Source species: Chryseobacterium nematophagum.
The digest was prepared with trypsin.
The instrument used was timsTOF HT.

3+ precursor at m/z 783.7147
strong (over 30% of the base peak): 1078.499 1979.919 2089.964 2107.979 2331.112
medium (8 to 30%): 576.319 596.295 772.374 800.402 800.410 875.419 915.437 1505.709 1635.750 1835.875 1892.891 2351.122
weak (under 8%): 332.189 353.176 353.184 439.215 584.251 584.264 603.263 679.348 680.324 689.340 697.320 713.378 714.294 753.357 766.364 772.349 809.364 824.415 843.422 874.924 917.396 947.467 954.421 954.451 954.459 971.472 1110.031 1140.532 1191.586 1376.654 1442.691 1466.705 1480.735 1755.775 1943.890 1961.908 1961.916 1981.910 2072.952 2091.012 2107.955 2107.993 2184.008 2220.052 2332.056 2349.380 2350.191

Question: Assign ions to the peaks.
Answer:
  576.319 y5+
  713.378 y6+
  800.410 y7+
  915.437 y8+
  1078.499 y9+
  1191.586 y10+
  596.295 y10++
  689.340 y11++
  1635.750 y13+
  874.924 y14++
  1835.875 y15+
  1892.891 y16+
  1979.919 y17+
  2107.979 y18+
  843.422 b8+
  1961.908 y17-H2O+
  2089.964 y18-H2O+
  353.184 b3-NH3+
  584.264 b6-NH3+
  954.451 b9-H2O+
  1140.532 b10-H2O+
  875.419 y14++ M+1

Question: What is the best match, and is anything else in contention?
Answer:
1. QIQSGSLEEWLYDSHMIANK | high, 99%